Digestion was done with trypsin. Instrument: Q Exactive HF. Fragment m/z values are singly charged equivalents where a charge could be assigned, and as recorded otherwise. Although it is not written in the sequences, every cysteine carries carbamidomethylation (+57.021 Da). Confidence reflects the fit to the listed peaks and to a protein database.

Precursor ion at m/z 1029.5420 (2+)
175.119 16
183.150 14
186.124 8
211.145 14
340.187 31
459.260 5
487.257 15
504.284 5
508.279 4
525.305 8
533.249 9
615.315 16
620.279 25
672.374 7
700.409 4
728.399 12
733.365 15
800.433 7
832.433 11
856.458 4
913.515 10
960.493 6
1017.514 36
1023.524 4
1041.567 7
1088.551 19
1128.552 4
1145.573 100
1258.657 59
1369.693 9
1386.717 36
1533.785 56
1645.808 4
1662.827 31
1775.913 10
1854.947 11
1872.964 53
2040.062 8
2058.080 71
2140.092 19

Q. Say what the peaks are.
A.
  175.119 y1 +R
  533.249 y4 +GWD
  620.279 y5 +S
  733.365 y6 +I
  832.433 y7 +V
  960.493 y8 +Q
  1017.514 y9 +G
  1088.551 y10 +A
  1145.573 y11 +G
  1258.657 y12 +L
  1386.717 y13 +Q
  1533.785 y14 +F
  1662.827 y15 +E
  1775.913 y16 +L
  1872.964 y17 +P
  186.124 b2 +GK
  525.305 b5 +PLE
  672.374 b6 +F
  800.433 b7 +Q
  913.515 b8 +L
  1041.567 b10 +GA
  1128.552 y11-NH3
  1369.693 y13-NH3
  1645.808 y15-NH3
  1854.947 y17-H2O
  508.279 b5-NH3
  2058.080 prec
  183.150 internal PL-CO
  211.145 internal PL
  340.187 internal PLE
  487.257 internal PLEF
  615.315 internal PLEFQ
  728.399 internal PLEFQL

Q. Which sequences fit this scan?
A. GKPLEFQLGAGQVISGWDR
Assignment confidence: 99%
Next best: none found

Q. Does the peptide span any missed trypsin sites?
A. No.